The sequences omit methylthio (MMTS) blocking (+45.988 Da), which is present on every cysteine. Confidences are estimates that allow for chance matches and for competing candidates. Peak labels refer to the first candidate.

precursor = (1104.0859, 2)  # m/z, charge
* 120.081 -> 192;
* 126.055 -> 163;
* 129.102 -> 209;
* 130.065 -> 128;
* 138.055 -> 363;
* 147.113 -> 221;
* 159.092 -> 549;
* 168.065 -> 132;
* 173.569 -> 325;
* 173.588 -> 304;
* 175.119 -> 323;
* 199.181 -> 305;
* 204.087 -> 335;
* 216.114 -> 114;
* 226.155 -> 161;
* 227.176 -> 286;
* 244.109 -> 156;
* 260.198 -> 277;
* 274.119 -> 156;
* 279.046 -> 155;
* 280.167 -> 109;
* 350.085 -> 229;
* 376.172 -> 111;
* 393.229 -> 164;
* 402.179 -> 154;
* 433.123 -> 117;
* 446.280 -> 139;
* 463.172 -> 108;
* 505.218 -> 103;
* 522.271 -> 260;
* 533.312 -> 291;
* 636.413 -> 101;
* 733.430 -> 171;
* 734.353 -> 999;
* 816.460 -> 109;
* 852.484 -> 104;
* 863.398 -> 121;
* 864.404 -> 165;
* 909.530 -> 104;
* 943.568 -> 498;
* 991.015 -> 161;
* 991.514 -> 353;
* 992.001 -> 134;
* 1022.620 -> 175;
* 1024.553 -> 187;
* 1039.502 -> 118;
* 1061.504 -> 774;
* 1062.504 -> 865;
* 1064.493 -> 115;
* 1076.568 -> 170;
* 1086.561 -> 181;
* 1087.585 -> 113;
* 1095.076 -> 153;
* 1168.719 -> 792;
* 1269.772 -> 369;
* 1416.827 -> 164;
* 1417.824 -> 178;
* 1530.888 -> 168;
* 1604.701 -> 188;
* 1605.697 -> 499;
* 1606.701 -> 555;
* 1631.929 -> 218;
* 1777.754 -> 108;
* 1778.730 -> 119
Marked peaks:
120.081,imm F
129.102,y1-H2O
147.113,y1
159.092,imm W
199.181,a2
227.176,b2
260.198,y2
350.085,int CEA
376.172,b3
446.280,y3
463.172,int ICEA
505.218,b4
533.312,y4
636.413,int PKPITV
733.430,y6
816.460,y14²⁺
943.568,y8
991.015,y17²⁺
991.514,y17²⁺ iso1
1095.076,precursor-H2O²⁺
1168.719,y10
1269.772,y11
1416.827,y12
1417.824,y12 iso1
1530.888,y13
1631.929,y14
Candidates, best first: {"LICEATNFTPKPITVSWLK": "very high, 99%"}
Mods: only the fixed ones; Molecular formula: C102H163N23O27S2; Calculated mass: 2206.1530 Da; Mass error: +1.9 ppm; Cleavages seen: 14 of 18; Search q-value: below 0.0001; Protein: Immunoglobulin heavy constant mu (Ighm, P01872); Protein's organism: Mus musculus; Measured neutral mass: 2206.157 Da; Order not fixed by the main ion series: P10-K11, P12-I13, T14-V15

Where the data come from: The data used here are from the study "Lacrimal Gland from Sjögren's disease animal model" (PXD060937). The biological material was derived from Mus musculus. The sample: material: lacrimal gland; strain: NOR/LtJ (NOD-derived); health: Sjögren's disease model (dry eye); time: 38 weeks of age; extract: urea lysate, S-Trap tryptic digest. The peptides come from proteins digested with trypsin. Spectra were acquired by HCD fragmentation; the instrument was Orbitrap Fusion ETD.